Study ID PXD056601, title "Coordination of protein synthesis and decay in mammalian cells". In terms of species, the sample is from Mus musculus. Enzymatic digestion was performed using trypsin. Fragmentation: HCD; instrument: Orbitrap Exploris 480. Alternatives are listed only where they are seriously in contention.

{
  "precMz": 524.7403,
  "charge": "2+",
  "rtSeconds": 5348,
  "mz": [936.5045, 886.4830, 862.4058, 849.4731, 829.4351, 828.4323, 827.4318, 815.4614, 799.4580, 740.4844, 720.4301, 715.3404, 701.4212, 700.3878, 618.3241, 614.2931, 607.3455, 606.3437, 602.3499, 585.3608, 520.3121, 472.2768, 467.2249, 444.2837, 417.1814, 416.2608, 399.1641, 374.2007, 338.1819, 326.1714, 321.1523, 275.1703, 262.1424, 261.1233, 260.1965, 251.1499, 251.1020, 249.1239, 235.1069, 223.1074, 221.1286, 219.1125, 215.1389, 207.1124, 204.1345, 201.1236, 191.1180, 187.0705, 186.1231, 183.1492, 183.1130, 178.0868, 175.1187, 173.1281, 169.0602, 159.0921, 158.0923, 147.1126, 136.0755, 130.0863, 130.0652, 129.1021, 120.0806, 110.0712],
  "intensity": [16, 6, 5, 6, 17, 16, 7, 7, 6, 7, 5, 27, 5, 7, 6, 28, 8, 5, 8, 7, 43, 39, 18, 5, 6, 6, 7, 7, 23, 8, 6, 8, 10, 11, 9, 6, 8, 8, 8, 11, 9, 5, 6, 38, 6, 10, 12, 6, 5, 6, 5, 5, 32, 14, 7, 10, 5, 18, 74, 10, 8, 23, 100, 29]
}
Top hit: EGFTFEYR (prob. 99%)
Modified residues: none
Elemental formula: C49H65N11O15
Matched intensity: 37%
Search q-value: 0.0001
Protein match: CCR4-NOT transcription complex subunit 3 (Cnot3, Q8K0V4)
Organism: Mus musculus
Measured neutral mass: 1047.466 Da
Order taken from the database: E1-G2
Fragment annotation: y1+ (175.1187) | y2+ (338.1819) | y3+ (467.2249) | y4+ (614.2931) | y5+ (715.3404) | y6+ (862.4058) | b2+ (187.0705) | y1-NH3+ (158.0923) | y2-NH3+ (321.1523) | b2-H2O+ (169.0602) | Imm-F (120.0806) | Imm-Y (136.0755)
Probably co-isolated: YSVDIPLDK, charge 2, m/z 525.28; its peaks: y1+ (147.1126) | b2+ (251.1020) | y4+ (472.2768) | y5+ (585.3608) | y6+ (700.3878) | y7+ (799.4580) | y8+ (886.4830)